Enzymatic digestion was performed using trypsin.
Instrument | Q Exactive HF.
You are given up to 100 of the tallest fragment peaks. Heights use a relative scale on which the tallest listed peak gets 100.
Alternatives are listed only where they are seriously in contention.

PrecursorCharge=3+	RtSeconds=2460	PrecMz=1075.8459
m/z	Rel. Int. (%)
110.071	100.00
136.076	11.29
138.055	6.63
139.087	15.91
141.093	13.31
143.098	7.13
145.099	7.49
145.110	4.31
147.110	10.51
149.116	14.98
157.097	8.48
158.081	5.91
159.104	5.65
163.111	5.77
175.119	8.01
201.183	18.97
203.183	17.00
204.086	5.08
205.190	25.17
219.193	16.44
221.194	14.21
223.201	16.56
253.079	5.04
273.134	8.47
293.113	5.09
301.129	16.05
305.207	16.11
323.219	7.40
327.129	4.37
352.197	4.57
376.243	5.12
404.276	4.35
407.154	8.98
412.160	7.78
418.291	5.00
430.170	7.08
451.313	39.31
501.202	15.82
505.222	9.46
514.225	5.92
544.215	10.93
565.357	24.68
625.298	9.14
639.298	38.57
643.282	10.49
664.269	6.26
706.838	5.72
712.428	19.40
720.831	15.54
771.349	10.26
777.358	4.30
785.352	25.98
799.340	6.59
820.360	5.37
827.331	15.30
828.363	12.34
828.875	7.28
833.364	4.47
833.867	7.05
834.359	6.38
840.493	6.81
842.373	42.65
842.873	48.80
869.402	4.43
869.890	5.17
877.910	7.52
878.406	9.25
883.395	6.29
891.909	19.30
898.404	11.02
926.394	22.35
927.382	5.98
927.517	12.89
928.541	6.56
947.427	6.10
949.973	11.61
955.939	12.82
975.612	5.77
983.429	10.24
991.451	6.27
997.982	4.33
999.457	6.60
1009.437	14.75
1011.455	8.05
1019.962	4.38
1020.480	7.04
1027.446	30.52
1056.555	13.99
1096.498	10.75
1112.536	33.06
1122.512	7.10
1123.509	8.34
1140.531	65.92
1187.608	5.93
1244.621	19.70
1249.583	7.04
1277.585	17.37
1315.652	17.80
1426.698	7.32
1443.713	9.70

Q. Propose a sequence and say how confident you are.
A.
- NDRDYYVTIHYENVQAGMESQFNK[iTRAQ8plex], probability 0.99

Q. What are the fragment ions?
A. imm H at 110.071 | imm Y at 136.076 | internal HY-CO at 273.134 | internal YE at 293.113 | internal HY at 301.129 | internal TIH at 352.197 | internal YEN at 407.154 | internal HYE-H2O at 412.160 | internal HYE at 430.170 | y1 at 451.313 | b4 at 501.202 | b8-H2O(2+) at 505.222 | b8(2+) at 514.225 | internal HYEN at 544.215 | y2 at 565.357 | b10(2+) at 639.298 | b5 at 664.269 | y3 at 712.428 | b11(2+) at 720.831 | b12(2+) at 785.352 | a6 at 799.340 | b6 at 827.331 | b13-H2O(2+) at 833.364 | b13-NH3(2+) at 833.867 | y4 at 840.493 | b13(2+) at 842.373 | b13(2+) isotope at 842.873 | b14-NH3(2+) at 883.395 | b14(2+) at 891.909 | a7 at 898.404 | b7 at 926.394 | y5 at 927.517 | b15-NH3(2+) at 947.427 | b15(2+) at 955.939 | b16(2+) at 991.451 | a8 at 999.457 | b8-H2O at 1009.437 | b17-NH3(2+) at 1011.455 | b17(2+) at 1019.962 | b8 at 1027.446 | y6 at 1056.555 | a9 at 1112.536 | b9-H2O at 1122.512 | b9-NH3 at 1123.509 | b9 at 1140.531 | y7 at 1187.608 | y8 at 1244.621 | b10 at 1277.585 | y9 at 1315.652 | y10-NH3 at 1426.698 | y10 at 1443.713